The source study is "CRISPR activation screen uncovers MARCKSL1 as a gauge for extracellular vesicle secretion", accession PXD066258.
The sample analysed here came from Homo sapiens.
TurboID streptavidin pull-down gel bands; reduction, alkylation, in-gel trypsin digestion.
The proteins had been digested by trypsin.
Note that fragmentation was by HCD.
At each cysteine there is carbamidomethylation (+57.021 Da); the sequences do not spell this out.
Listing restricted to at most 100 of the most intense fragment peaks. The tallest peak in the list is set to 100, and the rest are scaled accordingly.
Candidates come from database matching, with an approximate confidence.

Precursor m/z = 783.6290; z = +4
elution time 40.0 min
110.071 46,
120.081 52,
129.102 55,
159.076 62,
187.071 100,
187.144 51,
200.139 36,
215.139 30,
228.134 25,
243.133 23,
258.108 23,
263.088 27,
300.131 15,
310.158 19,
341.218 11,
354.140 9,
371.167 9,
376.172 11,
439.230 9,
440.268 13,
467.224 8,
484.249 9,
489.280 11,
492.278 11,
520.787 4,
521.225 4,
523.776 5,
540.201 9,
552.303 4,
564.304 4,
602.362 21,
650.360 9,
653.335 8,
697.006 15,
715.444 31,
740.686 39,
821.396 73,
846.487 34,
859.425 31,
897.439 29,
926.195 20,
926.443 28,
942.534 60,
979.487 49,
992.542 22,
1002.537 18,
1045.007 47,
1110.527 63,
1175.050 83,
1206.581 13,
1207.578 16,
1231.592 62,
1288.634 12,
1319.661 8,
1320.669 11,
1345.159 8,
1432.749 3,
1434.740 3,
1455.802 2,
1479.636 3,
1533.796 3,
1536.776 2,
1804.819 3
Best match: GEAGQNLLEMMACDRLSQSGHMLLNLSR
ID confidence: 99%
Molecular formula: C127H215N41O43S4
Error: +2.8 ppm
Matched intensity: 64%
Bonds covered: 15 of 27
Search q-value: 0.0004
Observed mass: 3130.487 Da
Stretches of unproven order: G1-E2, G4-Q5, N6-L7, A12-Q18, N25-R28
Fragment annotation:
mz,ion
187.071,b2+
1175.050,y20++
821.396,y21+++
1110.527,y19++
159.076,a2+
1231.592,y21++
979.487,y17++
1045.007,y18++
110.071,imm(H)
740.686,y19+++
200.139,internal NL-CO
846.487,y7+
715.444,y6+
215.139,internal LE-CO
263.088,internal MM
228.134,internal NL
243.133,internal LE
258.108,b3+
602.362,y5+
697.006,y18+++
300.131,internal GQN
492.278,y8++
489.280,y4+
341.218,internal NLL
540.201,b6-NH3+
371.167,internal AGQN
1345.159,y23++
564.304,y10++
520.787,y9++